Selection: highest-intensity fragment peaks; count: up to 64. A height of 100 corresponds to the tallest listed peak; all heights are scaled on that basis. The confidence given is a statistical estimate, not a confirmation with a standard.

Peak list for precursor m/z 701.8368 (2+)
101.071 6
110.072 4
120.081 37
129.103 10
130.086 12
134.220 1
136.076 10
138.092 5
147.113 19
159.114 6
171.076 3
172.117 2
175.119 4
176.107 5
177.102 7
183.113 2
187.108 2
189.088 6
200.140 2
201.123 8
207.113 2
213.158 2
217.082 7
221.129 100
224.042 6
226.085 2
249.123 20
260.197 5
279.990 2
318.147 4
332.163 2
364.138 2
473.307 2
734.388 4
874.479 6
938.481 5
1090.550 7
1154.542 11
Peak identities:
147.113 y1
260.197 y2
473.307 y4
734.388 y6
938.481 y8
1154.542 y10
249.123 b2
129.103 y1-H2O
130.086 y1-NH3
874.479 y8-CH4SO
1090.550 y10-CH4SO
318.147 b3-H2O
221.129 a2
189.088 int SE-CO
213.158 int VI
217.082 int SE
120.081 F immonium
Peptide call: TFSEGFNM[Oxidation]NVIK
Probability: 99%
Competing matches: nothing close
Formula: C62H95N15O20S
Calculated mass: 1401.6599 Da
Mass error: -0.6 ppm
Explained intensity: 76%
Backbone bonds with an ion: 6 of 11

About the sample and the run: Sample organism: Bacillus subtilis subsp. subtilis str. 168. Sample conditions: strain: 168. Proteins were proteolysed with trypsin. Mass spectrometer: Q Exactive.